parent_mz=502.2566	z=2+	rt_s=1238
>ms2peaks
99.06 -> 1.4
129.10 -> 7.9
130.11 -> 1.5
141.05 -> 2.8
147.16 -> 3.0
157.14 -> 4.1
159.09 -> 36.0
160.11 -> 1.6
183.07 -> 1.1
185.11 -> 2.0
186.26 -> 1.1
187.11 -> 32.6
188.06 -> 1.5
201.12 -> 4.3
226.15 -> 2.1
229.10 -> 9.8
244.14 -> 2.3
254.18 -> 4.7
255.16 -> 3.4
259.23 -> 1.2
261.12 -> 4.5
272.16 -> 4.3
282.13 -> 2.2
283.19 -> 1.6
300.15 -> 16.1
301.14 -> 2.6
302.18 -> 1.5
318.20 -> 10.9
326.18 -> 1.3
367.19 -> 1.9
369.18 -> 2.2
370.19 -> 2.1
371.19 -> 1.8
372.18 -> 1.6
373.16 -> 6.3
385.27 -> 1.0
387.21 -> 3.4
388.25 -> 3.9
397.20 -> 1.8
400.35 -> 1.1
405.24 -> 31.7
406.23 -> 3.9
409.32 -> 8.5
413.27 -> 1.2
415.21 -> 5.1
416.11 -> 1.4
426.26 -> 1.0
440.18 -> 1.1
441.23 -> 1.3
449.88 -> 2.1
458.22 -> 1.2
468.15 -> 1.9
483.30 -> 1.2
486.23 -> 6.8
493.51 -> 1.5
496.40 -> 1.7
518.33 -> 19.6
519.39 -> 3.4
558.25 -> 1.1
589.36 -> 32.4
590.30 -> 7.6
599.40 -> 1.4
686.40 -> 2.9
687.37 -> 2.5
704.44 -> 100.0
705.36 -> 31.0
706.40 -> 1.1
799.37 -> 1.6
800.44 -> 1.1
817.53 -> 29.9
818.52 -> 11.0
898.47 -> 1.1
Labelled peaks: 704.44 y_7 | 159.09 a_2 | 187.11 b_2 | 589.36 y_6 | 405.24 y_4 | 705.36 y_7 M+1 | 817.53 y_8 | 518.33 y_5 | 300.15 b_3 | 818.52 y_8 M+1 | 318.20 y_3 | 409.32 y_8²⁺ | 129.10 y_1-H2O | 590.30 y_6 M+1 | 486.23 b_5 | 415.21 b_4 | 261.12 y_2 | 272.16 a_3 | 406.23 y_4 M+1 | 388.25 y_4-NH3 | 519.39 y_5 M+1 | 147.16 y_1 | 244.14 y_2-NH3 | 282.13 b_3-H2O | 416.11 b_4 M+1
Suggested sequence: DAIDAISGNK (confident)
Molecular formula: C41H70N12O17; Monoisotopic mass: 1002.4982 Da; Precursor error: +0.5 ppm; Intensity explained: 81%; Bonds covered: 8 of 9; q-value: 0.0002; Protein match: cellulase (Ccel_0429, B8I5Z5); Observed mass: 1002.499 Da; Stretches of unproven order: D1-A2

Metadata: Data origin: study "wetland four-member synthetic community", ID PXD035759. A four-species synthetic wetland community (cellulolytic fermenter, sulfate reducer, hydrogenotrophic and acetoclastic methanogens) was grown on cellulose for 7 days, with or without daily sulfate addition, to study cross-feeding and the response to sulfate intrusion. The sample: organism: Ruminiclostridium cellulolyticum + Desulfovibrio vulgaris + Methanospirillum hungatei + Methanosaeta concilii; strain: H10 + Hildenborough + JF-1 + GP6; material: cells (quad-culture cell pellet); medium: modified VM medium with 10 g/L cellulose. Proteins were digested with trypsin. The measurements used LTQ Orbitrap Elite as the mass spectrometer and HCD for fragmentation. The fragment scans are low resolution (about ±0.5 m/z).